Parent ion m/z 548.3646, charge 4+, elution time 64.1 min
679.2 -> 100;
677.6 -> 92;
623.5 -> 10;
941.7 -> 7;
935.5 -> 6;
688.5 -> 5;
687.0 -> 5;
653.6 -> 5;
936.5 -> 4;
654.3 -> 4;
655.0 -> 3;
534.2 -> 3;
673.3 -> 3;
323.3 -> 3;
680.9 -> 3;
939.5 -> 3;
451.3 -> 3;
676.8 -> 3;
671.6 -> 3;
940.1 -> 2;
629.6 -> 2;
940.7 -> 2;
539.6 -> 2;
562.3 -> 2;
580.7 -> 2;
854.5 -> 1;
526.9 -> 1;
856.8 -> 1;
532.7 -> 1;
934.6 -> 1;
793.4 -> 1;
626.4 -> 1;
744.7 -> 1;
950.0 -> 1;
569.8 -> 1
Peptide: [TMTpro]-TGEK[TMTpro]VAIK[TMTpro]K[TMTpro]
Confidence in the match: probable
Precursor mass error: +1.8 ppm
Share of listed intensity explained: 2%
Bond coverage: 2 of 8
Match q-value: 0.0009
Measured neutral mass: 2189.429 Da
Order not shown by the fragments: T1-I7
Annotation:
451.3 y1
654.3 b7 2+

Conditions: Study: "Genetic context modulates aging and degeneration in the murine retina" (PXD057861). Derived from Mus musculus. Proteins were digested with trypsin. Run on Orbitrap Eclipse, fragmented with CID. Fragments were measured at unit resolution, so match them within 0.5 m/z.